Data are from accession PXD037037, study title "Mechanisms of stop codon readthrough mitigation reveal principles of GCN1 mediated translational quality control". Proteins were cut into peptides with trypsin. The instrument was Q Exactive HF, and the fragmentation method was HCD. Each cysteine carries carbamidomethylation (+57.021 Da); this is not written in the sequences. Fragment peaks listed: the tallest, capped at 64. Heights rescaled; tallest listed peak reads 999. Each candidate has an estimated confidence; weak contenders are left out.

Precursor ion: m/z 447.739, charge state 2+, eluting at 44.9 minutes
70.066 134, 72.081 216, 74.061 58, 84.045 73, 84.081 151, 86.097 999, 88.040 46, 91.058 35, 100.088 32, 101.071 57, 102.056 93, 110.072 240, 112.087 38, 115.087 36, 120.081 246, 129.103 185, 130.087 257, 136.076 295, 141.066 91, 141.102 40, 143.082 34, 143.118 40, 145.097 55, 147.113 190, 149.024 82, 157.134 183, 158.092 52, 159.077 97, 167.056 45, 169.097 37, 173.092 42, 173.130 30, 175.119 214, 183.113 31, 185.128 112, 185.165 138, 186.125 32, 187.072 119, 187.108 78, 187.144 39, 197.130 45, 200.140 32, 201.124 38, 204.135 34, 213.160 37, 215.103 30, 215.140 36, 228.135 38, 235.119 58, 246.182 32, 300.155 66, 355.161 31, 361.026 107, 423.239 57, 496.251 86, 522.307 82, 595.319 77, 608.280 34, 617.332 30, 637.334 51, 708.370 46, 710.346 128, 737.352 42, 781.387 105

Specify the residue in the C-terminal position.
R, arginine.

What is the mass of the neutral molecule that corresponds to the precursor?
Applying (m/z − 1.00728) × 2 yields 893.463 Da.

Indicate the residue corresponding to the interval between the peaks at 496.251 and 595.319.
Observed 99.068, residue mass 99.068, matched to valine (V).

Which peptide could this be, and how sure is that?
IADVASYR, probability 0.99

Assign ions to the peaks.
72.081 (immonium V), 86.097 (immonium L/I), 88.040 (immonium D), 112.087 (immonium R-NH3), 136.076 (immonium Y), 141.066 (int(AS-H2O)), 157.134 (a2), 158.092 (y1-NH3), 159.077 (int(AS)), 175.119 (y1), 185.128 (b2), 187.072 (int(AD)), 187.108 (int(DV-CO)), 215.103 (int(DV)), 300.155 (b3), 496.251 (y4), 595.319 (y5), 710.346 (y6), 781.387 (y7)

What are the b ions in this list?
b2 and b3.

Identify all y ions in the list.
y1, y4, y5, y6 and y7.